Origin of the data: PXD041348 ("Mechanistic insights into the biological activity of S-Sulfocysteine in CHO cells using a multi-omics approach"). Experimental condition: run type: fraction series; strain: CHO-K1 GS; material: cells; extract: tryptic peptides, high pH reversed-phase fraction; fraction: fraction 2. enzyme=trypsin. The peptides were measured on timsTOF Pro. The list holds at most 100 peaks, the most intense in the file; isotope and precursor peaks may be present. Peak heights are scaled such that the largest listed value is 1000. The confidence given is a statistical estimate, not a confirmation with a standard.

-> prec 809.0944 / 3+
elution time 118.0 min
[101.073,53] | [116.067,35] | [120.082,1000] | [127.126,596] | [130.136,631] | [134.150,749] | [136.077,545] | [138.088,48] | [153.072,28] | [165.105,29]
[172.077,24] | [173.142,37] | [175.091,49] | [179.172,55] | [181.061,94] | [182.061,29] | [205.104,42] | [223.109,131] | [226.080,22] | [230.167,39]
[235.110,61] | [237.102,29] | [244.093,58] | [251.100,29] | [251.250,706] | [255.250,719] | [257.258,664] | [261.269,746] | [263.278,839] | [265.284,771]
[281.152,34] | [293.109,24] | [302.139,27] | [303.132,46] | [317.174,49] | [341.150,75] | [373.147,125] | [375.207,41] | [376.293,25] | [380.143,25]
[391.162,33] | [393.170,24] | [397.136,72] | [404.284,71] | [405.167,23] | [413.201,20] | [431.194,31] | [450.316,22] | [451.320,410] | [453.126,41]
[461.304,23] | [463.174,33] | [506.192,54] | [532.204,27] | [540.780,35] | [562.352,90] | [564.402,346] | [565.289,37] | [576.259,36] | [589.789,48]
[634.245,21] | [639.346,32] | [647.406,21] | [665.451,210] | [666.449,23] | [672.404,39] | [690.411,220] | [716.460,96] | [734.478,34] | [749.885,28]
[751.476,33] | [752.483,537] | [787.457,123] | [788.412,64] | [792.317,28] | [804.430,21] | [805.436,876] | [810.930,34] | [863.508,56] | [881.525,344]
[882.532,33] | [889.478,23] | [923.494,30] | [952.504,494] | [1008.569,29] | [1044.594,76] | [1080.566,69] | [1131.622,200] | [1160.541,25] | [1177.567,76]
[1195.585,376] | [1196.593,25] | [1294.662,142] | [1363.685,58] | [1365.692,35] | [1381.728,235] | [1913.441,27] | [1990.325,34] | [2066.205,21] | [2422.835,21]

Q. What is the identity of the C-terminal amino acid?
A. K (lysine).

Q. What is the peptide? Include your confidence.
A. {"(+304.21)-VGTQDFQDVSYESTLK(+304.21)": "near certain, 99%"}

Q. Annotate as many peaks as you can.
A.
120.08  imm. F
127.13  reporter ion
130.14  reporter ion
134.15  reporter ion
136.08  imm. Y
244.09  int(QD)
380.14  int(SYE)
391.16  int(QDF)
404.28  b1
451.32  y1
461.30  b2
506.19  int(DFQD)
562.35  b3
564.40  y2
665.45  y3
666.45  y3 isotope
672.40  b4-H2O
690.41  b4
734.48  y4-H2O
752.48  y4
788.41  b5-NH3
805.44  b5
810.93  y11++
863.51  y5-H2O
881.53  y5
882.53  y5 isotope
952.50  b6
1044.59  y6
1080.57  b7
1131.62  y7
1195.59  b8
1196.59  b8 isotope
1294.66  b9
1363.69  b10-H2O

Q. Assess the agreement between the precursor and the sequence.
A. The calculated m/z is 809.0963, so the error is -2.3 ppm.

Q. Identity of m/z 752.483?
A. That peak, m/z 752.483, is y4: the last 4 residues (STLK), charge 1+.